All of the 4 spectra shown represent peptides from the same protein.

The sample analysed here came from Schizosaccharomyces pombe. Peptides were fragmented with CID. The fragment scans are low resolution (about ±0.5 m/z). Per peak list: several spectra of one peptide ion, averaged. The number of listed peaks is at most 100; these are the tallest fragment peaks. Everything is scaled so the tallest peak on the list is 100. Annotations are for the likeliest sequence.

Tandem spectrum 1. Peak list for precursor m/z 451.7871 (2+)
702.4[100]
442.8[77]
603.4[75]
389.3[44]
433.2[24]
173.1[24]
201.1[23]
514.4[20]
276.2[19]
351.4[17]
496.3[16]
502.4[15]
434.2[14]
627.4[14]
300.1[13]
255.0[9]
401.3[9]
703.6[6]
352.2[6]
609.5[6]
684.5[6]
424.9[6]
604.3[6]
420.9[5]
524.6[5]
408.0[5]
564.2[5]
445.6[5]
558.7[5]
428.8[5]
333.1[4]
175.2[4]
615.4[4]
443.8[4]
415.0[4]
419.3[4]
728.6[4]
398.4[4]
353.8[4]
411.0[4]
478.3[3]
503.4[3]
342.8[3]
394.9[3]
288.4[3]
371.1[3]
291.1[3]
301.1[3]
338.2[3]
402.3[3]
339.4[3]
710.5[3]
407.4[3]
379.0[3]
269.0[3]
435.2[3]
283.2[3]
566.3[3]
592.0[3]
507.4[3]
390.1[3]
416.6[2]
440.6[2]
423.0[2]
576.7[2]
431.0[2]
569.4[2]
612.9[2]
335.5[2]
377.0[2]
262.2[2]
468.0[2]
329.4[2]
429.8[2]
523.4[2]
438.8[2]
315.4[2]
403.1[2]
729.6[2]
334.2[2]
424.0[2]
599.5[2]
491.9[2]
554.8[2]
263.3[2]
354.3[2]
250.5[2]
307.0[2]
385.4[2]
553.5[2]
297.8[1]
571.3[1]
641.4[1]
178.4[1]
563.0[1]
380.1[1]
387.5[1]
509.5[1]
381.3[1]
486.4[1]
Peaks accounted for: 175.2 y(1) +R, 276.2 y(2) +T, 389.3 y(3) +L, 502.4 y(4) +L, 603.4 y(5) +T, 702.4 y(6) +V, 201.1 b(2) +SL, 300.1 b(3) +V, 401.3 b(4) +T, 514.4 b(5) +L, 627.4 b(6) +L, 684.5 y(6)-18, 496.3 b(5)-18, 609.5 b(6)-18, 710.5 b(7)-18, 173.1 a(2), 442.8 prec-18^2, 390.1 y(3) 13C, 402.3 b(4) 13C, 503.4 y(4) 13C, 604.3 y(5) 13C, 703.6 y(6) 13C
Rank 1: SLVTLLTR
P(correct): 99%
Could also be: none close

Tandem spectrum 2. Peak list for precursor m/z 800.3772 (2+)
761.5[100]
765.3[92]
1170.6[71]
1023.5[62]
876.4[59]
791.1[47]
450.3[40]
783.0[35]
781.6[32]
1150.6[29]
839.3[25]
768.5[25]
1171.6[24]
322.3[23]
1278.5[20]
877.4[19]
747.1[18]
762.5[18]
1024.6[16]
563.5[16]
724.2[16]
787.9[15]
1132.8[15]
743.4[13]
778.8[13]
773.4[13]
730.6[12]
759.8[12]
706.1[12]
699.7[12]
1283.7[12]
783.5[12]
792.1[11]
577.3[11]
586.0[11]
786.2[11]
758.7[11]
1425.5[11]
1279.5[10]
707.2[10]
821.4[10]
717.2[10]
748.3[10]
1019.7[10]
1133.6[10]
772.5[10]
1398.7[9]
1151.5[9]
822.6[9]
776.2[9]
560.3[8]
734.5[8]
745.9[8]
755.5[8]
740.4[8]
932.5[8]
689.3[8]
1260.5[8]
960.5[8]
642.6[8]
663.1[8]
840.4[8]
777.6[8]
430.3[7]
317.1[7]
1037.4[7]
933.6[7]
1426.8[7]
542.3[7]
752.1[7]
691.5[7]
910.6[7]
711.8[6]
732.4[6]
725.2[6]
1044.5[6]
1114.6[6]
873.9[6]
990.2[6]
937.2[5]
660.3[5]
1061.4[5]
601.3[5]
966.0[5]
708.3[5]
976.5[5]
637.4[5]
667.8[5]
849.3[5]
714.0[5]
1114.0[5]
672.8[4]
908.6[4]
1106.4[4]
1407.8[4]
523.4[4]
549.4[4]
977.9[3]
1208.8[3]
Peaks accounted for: 322.3 y(2) +FR, 450.3 y(3) +Q, 563.5 y(4) +L, 761.5 y(6) +PT, 876.4 y(7) +D, 1023.5 y(8) +M[Oxidation], 1170.6 y(9) +F, 586.0 y(9)^2, 1283.7 y(10) +L, 642.6 y(10)^2, 1398.7 y(11) +D, 317.1 b(3) +NSD, 430.3 b(4) +L, 577.3 b(5) +F, 724.2 b(6) +M[Oxidation], 839.3 b(7) +D, 1037.4 b(9) +PT, 1150.6 b(10) +L, 1278.5 b(11) +Q, 1425.5 b(12) +F, 560.3 b(5)-17, 821.4 b(7)-18, 1260.5 b(11)-18, 1407.8 b(12)-18, 549.4 a(5), 743.4 y(12)^2 or y(6)-18, 791.1 prec-18^2, 725.2 b(6) 13C, 762.5 y(6) 13C, 840.4 b(7) 13C, 877.4 y(7) 13C, 1024.6 y(8) 13C, 1151.5 b(10) 13C, 1171.6 y(9) 13C, 1279.5 b(11) 13C
Rank 1: NSDLFM[Oxidation]DPTLQFR
P(correct): 99%
Could also be: none close

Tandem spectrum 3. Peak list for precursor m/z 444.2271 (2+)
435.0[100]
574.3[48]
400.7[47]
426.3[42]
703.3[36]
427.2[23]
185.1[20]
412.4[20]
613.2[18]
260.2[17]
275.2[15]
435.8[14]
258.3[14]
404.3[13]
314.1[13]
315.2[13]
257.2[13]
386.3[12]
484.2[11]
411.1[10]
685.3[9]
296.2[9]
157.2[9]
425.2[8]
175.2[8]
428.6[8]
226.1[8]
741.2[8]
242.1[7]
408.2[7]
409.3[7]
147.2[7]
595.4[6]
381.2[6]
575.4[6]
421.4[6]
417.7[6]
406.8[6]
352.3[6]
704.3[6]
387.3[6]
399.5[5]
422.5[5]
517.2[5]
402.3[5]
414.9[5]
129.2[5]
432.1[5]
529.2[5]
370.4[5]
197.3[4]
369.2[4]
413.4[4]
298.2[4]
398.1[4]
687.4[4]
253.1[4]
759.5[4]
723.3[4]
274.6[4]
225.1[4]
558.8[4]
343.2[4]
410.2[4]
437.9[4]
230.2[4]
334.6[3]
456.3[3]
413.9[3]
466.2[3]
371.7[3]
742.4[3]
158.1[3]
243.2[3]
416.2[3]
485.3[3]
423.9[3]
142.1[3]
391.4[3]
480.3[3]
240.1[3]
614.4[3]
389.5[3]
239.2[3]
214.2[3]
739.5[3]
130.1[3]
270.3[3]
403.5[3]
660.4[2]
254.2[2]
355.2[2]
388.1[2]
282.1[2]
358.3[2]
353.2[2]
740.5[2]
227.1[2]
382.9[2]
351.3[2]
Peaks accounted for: 275.2 y(2) +QK, 404.3 y(3) +E, 574.3 y(5) +GI, 703.3 y(6) +E, 400.7 y(7)^2 +P, 185.1 b(2) +SP, 314.1 b(3) +E, 484.2 b(5) +GI, 613.2 b(6) +E, 257.2 y(2)-18, 685.3 y(6)-18, 296.2 b(3)-18, 466.2 b(5)-18, 723.3 b(7)-18, 157.2 a(2), 435.0 prec-18^2, 485.3 b(5) 13C, 575.4 y(5) 13C, 704.3 y(6) 13C
Rank 1: SPEGIEQK
P(correct): 99%
Could also be: none close

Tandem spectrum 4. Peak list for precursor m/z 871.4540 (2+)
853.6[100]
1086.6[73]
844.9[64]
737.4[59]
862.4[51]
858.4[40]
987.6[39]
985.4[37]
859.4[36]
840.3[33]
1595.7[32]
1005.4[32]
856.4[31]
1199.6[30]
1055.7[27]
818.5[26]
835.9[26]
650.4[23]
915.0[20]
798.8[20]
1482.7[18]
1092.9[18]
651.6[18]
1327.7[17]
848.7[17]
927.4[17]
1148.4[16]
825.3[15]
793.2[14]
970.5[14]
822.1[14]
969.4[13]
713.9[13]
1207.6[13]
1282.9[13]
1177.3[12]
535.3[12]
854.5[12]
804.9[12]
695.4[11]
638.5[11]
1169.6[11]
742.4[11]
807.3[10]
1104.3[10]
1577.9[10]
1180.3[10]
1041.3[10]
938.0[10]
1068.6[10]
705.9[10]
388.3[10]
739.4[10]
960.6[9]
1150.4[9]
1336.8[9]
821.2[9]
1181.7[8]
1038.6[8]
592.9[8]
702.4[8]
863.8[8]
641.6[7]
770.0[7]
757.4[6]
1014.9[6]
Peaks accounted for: 388.3 y(3) +QLK, 535.3 y(4) +F, 650.4 y(5) +D, 737.4 y(6) +S, 985.4 y(8) +TF, 1086.6 y(9) +T, 1199.6 y(10) +L, 1327.7 y(11) +Q, 713.9 y(12)^2 +V, 757.4 b(7), 858.4 b(8) +T, 1005.4 b(9) +F, 1207.6 b(11) +SD, 1482.7 b(13) +FQ, 1595.7 b(14) +L, 1068.6 y(9)-18, 1181.7 y(10)-18, 638.5 b(6)-18, 739.4 b(7)-18, 840.3 b(8)-18, 987.6 b(9)-18, 1577.9 b(14)-18, 862.4 prec-18^2
Rank 1: SEVVQLTTFSDFQLK
P(correct): 99%
Could also be: none close

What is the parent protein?
ADP-ribosylation factor guanine nucleotide-exchange factor sec72 (sec72, Q9P7V5).